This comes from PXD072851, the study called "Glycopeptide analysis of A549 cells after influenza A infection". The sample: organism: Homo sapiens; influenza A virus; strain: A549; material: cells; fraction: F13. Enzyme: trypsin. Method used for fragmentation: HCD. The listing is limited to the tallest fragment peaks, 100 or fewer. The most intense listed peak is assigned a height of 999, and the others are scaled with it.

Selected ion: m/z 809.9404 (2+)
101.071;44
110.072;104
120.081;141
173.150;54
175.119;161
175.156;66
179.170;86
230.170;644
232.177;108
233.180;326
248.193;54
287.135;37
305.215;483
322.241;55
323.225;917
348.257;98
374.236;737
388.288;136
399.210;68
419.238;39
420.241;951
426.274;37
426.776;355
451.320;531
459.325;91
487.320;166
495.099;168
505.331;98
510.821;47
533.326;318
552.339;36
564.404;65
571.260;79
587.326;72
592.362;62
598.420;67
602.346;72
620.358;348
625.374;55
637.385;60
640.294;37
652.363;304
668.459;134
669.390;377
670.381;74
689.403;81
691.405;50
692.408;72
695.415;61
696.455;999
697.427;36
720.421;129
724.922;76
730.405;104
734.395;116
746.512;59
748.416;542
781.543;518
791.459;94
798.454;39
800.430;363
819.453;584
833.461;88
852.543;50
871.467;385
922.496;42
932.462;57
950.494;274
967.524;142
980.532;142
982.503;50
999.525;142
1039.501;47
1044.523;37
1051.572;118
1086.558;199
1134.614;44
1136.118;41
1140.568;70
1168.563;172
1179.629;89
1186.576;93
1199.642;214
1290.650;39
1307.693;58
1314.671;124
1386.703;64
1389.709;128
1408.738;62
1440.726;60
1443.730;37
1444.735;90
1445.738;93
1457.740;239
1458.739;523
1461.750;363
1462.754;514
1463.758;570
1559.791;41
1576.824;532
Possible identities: {"[+304.2071]-DLSQAMW[+31.9898]K[+304.2071]": "90%"}
PTMs: a TMTpro tag on the N-terminus, dioxidation on W7 and a TMTpro tag on K8
Calculated monoisotopic mass: 1617.8682 Da
Error: -1.2 ppm
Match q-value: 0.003
Order not shown by the fragments: none
Peak assignments:
420.241: b1
819.453: b5
748.416: b4
451.320: y1
305.215: whole tag
871.467: y4
669.390: y2
800.430: y3
620.358: b3
533.326: b2
652.363: y2-17
950.494: b6
1199.642: y7
1086.558: y6
1168.563: b7
999.525: y5
720.421: a4
730.405: b4-18
505.331: a2
791.459: a5
602.346: b3-18
1140.568: a7
592.362: a3
982.503: y5-17
101.071: immonium Q
922.496: a6
287.135: internal SQA